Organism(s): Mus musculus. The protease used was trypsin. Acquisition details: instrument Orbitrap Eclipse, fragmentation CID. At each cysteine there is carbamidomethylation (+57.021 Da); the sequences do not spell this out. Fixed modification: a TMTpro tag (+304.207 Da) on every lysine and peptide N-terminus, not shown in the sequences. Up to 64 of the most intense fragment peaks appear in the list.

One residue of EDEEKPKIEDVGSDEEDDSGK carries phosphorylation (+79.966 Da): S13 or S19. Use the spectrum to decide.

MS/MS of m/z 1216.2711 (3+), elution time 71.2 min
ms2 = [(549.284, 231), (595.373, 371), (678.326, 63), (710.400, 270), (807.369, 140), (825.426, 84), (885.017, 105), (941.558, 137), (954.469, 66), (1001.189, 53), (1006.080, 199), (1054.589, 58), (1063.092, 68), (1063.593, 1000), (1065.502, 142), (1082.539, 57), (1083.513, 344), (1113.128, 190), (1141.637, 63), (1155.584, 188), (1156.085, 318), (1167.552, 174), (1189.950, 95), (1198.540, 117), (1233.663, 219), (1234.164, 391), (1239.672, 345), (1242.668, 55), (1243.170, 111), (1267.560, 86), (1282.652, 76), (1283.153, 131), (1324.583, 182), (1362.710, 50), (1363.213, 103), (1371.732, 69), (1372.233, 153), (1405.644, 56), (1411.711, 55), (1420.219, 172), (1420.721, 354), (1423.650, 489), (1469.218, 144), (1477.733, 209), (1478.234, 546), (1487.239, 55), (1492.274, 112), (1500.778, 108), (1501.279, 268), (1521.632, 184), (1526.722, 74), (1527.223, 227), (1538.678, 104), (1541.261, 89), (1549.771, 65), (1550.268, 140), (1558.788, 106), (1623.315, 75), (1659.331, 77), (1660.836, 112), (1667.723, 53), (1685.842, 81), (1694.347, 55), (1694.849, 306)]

S13, not S19, is consistent with y3 at 595.373, y4 at 710.400 and y7 at 1083.513. With the modification at S13, the peptide reads EDEEKPKIEDVGS[Phospho]DEEDDSGK.

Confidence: 0.99
Fragment assignments: 549.284 is b2 | 595.373 is y3 | 678.326 is b3 | 710.400 is y4 | 807.369 is b4 | 825.426 is y5 | 885.017 is b7++ | 941.558 is b8++ | 954.469 is y6 | 1006.080 is b9++ | 1054.589 is b10-H2O++ | 1063.593 is b10++ | 1065.502 is y7-H2O | 1083.513 is y7 | 1113.128 is b11++ | 1141.637 is b12++ | 1155.584 is y16-H3PO4++ | 1156.085 is y16-H3PO4++ isotope | 1198.540 is y8 | 1233.663 is b14-H3PO4++ | 1234.164 is b14-H3PO4++ isotope | 1239.672 is b5 | 1267.560 is y9-H3PO4 | 1282.652 is b14++ | 1283.153 is b14++ isotope | 1324.583 is y10-H3PO4 | 1362.710 is b16-H3PO4++ | 1363.213 is b16-H3PO4++ isotope | 1371.732 is y17-H3PO4++ | 1372.233 is y17-H3PO4++ isotope | 1420.219 is b17-H3PO4++ | 1420.721 is y17++ | 1423.650 is y11-H3PO4 | 1469.218 is b17++ | 1477.733 is b18-H3PO4++ | 1478.234 is b18-H3PO4++ isotope | 1500.778 is y19-H3PO4++ | 1501.279 is y19-H3PO4++ isotope | 1521.632 is y11 | 1526.722 is b18++ | 1527.223 is b18++ isotope | 1538.678 is y12-H3PO4 | 1541.261 is y19-NH3++ | 1549.771 is y19++ | 1550.268 is y19++ isotope | 1667.723 is y13-H3PO4